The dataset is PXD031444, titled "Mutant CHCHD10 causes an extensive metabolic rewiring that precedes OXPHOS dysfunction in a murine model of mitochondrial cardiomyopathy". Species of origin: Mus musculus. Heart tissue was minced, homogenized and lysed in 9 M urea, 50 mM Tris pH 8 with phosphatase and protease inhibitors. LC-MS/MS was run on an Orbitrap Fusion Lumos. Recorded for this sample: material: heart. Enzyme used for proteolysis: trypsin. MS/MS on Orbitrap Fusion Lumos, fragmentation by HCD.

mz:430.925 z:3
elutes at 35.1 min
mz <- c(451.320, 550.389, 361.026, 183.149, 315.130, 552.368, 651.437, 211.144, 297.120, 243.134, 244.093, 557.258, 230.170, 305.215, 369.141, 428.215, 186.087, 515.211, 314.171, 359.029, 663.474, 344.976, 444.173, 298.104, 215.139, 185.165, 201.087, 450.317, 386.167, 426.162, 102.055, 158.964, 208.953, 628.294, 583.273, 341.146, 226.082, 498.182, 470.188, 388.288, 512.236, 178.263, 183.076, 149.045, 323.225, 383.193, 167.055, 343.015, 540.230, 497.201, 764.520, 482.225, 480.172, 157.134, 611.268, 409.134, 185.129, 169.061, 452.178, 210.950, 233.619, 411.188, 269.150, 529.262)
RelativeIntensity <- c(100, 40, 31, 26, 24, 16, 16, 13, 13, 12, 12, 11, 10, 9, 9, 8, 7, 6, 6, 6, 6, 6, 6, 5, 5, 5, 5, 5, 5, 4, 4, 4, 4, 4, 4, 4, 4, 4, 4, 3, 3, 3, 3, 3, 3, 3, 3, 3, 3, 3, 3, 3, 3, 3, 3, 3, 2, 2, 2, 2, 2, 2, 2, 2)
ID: IEANEALVK(tmtpro)
Estimated probability: 99%
PTMs: a TMTpro tag on K9 | Elemental formula: C51[13C]7H100N12[15N]2O18 | Calculated mass: 1289.7516 Da | Cleavages seen: 7 of 8 | Protein match: ATP synthase F(1) complex subunit delta, mitochondrial (Atp5f1d, Q9D3D9) | Position in protein: 157-165 | Species: Mus musculus
What each peak is: 451.320 [y1], 550.389 [y2], 315.130 [internal EAN], 297.120 [internal EAN-H2O], 243.134 [b2], 557.258 [b5], 305.215 [tag ion], 428.215 [b4], 314.171 [b3], 663.474 [y3], 444.173 [internal EANE], 215.139 [a2], 386.167 [internal ANEA], 102.055 [Imm-E], 628.294 [b6], 540.230 [b5-NH3], 611.268 [b6-NH3], 411.188 [b4-NH3], 529.262 [a5]